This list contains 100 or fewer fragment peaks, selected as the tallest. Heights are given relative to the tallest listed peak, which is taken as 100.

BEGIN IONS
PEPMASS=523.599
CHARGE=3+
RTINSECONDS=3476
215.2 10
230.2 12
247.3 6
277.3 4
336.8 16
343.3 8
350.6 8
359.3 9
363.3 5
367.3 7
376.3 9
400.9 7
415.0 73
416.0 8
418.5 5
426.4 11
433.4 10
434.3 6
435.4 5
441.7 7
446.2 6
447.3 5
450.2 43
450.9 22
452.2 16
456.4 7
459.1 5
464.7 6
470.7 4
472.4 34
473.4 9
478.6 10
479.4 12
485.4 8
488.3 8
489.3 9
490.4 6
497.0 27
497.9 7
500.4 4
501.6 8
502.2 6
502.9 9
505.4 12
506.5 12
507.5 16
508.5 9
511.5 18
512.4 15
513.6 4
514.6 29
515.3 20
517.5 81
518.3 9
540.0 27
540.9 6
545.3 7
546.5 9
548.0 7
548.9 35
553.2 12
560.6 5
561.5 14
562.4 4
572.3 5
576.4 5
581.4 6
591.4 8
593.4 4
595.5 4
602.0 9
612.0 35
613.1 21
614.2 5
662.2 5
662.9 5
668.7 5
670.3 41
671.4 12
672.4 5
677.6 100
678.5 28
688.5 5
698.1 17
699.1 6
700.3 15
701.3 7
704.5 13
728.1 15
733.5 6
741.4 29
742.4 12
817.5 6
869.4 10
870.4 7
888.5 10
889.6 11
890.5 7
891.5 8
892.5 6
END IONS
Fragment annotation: 517.5 = prec-H2O+++; 415.0 = b4++; 450.2 = y4; 670.3 = y6; 741.4 = y7; 698.1 = b10++; 700.3 = b3; 553.2 = b2; 742.4 = y7 13C; 671.4 = y6 13C; 869.4 = y8; 478.6 = b6++; 602.0 = y10++; 701.3 = b3 13C; 367.3 = b1; 870.4 = y8 13C; 363.3 = y3
Interpretation: [TMT6plex]-HWFQAGYSTSR 99%
Modified residues: a TMT 6/10/11-plex tag on the N-terminus | Calculated monoisotopic mass: 1567.7735 Da | Share of listed intensity explained: 29% | Source protein: Protein-lysine 6-oxidase (LOX, P28300) | Taxon: Homo sapiens | Residues the ladder does not order: T9-S10

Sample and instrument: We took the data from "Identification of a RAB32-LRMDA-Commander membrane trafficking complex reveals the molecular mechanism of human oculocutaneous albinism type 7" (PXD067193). The specimen is from Homo sapiens. Conditions of this sample: material: GFP-trap pulldown from cultured cells; treatment: GFP-trap pull-down; method: TMT 10plex, high-pH fractionated, SPS-MS3, Proteome Discoverer result file. Digestion enzyme: trypsin. Precursors were fragmented using CID. Fragment masses are of low resolution, good to about 0.5 m/z.